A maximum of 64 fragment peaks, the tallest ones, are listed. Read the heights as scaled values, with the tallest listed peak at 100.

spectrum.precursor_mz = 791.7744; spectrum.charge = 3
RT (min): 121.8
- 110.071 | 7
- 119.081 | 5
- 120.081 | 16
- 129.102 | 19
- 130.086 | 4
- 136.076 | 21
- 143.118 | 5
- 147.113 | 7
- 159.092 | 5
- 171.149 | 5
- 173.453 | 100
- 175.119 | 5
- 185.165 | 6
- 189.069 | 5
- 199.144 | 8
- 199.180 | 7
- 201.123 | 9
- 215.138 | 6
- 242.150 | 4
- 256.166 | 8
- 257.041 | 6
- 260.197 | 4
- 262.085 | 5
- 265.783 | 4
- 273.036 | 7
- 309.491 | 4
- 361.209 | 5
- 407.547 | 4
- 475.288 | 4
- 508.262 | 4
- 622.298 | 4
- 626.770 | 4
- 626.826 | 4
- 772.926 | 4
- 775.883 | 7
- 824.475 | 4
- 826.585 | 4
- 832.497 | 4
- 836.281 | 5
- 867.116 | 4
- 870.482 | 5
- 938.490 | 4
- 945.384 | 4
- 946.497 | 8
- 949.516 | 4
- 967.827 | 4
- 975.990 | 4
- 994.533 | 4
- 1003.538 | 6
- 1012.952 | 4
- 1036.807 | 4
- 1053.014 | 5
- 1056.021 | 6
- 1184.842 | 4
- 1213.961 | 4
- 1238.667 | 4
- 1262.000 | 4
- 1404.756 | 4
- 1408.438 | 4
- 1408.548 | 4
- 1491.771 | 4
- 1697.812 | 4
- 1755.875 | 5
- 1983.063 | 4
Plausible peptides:
- VVGIIGELTSTNTAQVMAIAEKK | 0.90
PTMs: none; Elemental formula: C103H181N27O34S; Monoisotopic mass: 2372.2985 Da; Matched intensity: 16%; Bonds covered: 7 of 22; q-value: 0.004; Protein's organism: Sulfurospirillum multivorans; Measured neutral mass: 2372.301 Da
Annotation: 129.102: y1-H2O | 130.086: y1-NH3 | 147.113: y1 | 171.149: a2 | 199.144: b2 | 256.166: b3 | 475.288: y4 | 946.497: y18++ | 1404.756: y13 | 1491.771: y14

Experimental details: Species in the dataset: Sulfurospirillum multivorans and Sulfurospirillum cavolei NBRC 109482. Protein digestion was performed with trypsin. Instrument = Orbitrap Fusion; fragmentation = HCD.